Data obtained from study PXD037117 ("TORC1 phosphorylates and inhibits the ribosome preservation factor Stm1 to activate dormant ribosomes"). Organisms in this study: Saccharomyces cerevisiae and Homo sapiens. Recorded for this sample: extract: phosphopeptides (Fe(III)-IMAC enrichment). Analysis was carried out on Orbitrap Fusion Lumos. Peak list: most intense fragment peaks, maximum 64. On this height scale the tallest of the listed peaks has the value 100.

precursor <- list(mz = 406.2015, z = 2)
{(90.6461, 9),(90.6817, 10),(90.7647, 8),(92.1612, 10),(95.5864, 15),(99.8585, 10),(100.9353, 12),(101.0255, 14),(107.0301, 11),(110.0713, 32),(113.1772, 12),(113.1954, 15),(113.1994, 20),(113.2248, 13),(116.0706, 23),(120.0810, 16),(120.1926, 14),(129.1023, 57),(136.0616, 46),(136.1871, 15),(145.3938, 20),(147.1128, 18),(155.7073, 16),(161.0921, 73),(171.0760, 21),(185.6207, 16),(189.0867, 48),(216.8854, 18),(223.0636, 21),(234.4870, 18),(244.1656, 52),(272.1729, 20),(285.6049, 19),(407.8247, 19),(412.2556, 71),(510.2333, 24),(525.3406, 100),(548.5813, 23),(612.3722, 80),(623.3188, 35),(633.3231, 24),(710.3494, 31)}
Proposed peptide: TSLVS(ph)PK
Conf.: confident, 99%
Modified residues: phosphorylation on S5
Chemical formula: C32H59N8O14P
Precursor error: -0.5 ppm
Measured neutral mass: 810.388 Da
Fragment annotation: 129.1023 (y1-H2O) | 147.1128 (y1) | 161.0921 (a2) | 171.0760 (b2-H2O) | 189.0867 (b2) | 244.1656 (y2) | 412.2556 (y4-H3PO4) | 510.2333 (y4) | 525.3406 (y5-H3PO4) | 612.3722 (y6-H3PO4) | 623.3188 (y5) | 710.3494 (y6)